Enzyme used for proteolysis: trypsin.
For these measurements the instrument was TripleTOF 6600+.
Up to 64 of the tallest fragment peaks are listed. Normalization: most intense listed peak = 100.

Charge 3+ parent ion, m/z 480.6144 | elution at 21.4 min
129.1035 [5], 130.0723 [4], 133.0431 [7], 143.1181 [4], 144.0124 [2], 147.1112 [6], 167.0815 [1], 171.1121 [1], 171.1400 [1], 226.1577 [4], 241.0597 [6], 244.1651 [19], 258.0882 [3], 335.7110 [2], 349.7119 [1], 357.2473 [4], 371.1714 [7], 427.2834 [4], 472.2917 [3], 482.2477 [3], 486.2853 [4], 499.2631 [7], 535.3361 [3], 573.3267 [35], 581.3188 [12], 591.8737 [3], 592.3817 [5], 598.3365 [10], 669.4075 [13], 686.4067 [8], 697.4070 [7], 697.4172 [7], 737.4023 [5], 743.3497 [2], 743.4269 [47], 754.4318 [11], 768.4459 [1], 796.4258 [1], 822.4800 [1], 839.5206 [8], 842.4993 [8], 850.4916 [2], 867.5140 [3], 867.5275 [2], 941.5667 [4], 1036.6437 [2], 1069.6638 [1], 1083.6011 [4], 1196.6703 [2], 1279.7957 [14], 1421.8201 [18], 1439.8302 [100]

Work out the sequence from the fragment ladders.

The precursor at m/z 480.6144 with charge 3+ has a neutral mass of 1438.821 Da.

y ions read from the C-terminal end; the starting point is water plus a proton (19.018):
y1 147.1112: +128.0934 = K
y2 244.1651: +97.0539 = P
y3 357.2473: +113.0822 = L/I
y4 486.2853: +129.0380 = E
y5 573.3267: +87.0414 = S
y6 686.4067: +113.0800 = L/I
y7 743.4269: +57.0202 = G
y8 842.4993: +99.0724 = V
y9 941.5667: +99.0674 = V
y10 1069.6638: +128.0971 = K
y12 1279.7957: +210.1319 = a gap consistent with L/I + P
From the final y ion to the whole peptide (MH+): 160.03 = C(+57.02)

b series, read from the N-terminus, starting from a proton (1.007):
b2 258.0882: +257.0809 = a gap consistent with C(+57.02) + P
b3 371.1714: +113.0832 = L/I
b4 499.2631: +128.0917 = K
b5 598.3365: +99.0734 = V
b6 697.4070: +99.0705 = V
b7 754.4318: +57.0248 = G
b8 867.5140: +113.0822 = L/I
b10 1083.6011: +216.0871 = a gap consistent with D + T, or E + S
b11 1196.6703: +113.0692 = L/I
The whole peptide (MH+ - H2O) lies 225.15 above the last b ion, matching a gap consistent with K + P

Across the two ladders, b 258.0882 to the complement of y 1279.7957: 97.05 = P

Calculated mass 1438.822 Da; matched peptide C(+57.02)PIKVVGLSELPK. These steps cannot tell L from I.

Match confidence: near certain, 99%
Annotation: y1-H2O 129.1035 | a1 133.0431 | internal GL-CO 143.1181 | y1 147.1112 | internal GL 171.1121 | y2 244.1651 | b2 258.0882 | y3 357.2473 | b3 371.1714 | b4-NH3 482.2477 | y4 486.2853 | b4 499.2631 | y10++ 535.3361 | y5 573.3267 | b5-NH3 581.3188 | y11++ 591.8737 | b5 598.3365 | a6 669.4075 | y6 686.4067 | b6 697.4070 | b7-NH3 737.4023 | y7 743.4269 | b7 754.4318 | a8 839.5206 | y8 842.4993 | b8-NH3 850.4916 | b8 867.5140 | y9 941.5667 | y10 1069.6638 | b10 1083.6011 | b11 1196.6703 | y12 1279.7957 | precursor 1439.8302